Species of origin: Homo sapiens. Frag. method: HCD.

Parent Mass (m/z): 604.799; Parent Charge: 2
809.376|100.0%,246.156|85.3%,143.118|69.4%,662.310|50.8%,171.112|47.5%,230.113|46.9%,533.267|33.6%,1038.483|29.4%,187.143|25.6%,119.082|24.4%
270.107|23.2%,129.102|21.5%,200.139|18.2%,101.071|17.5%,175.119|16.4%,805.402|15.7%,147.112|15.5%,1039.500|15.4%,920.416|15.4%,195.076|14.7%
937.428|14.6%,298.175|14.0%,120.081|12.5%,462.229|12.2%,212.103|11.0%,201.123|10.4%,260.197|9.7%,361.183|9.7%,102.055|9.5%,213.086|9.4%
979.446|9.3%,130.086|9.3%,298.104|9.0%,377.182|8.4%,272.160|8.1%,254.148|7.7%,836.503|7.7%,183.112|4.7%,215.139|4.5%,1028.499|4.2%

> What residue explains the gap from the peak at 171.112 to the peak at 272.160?
The gap amounts to 101.048; the matching residue is threonine (T) at residue mass 101.048.

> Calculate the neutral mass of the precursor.
M = (m/z − 1.00728) × 2 = 1207.583 Da.

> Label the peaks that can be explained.
175.119 y_1 +R
246.156 y_2 +A
361.183 y_3 +D
462.229 y_4 +T
533.267 y_5 +A
662.310 y_6 +E
809.376 y_7 +F
937.428 y_8 +Q
1038.483 y_9 +T
171.112 b_2 +AV
272.160 b_3 +T
920.416 y_8-NH3
254.148 b_3-H2O
143.118 a_2
183.112 int. VT-H2O
201.123 int. VT
212.103 int. TQ-H2O
230.113 int. TQ
377.182 int. TQF
101.071 imm. Q
102.055 imm. E
120.081 imm. F

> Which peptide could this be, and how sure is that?
AVTQFEATDAR
Match confidence: 99%
Next best: none found

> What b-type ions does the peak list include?
b2 and b3.

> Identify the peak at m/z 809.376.
At m/z 809.376 the ion is y_7, which denotes the last 7 residues (FEATDAR), charge 1+.

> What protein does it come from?
Puromycin-sensitive aminopeptidase-like protein (NPEPPSL1, A6NEC2), residues 175 to 185 (not unique: other genes encoding it, 1).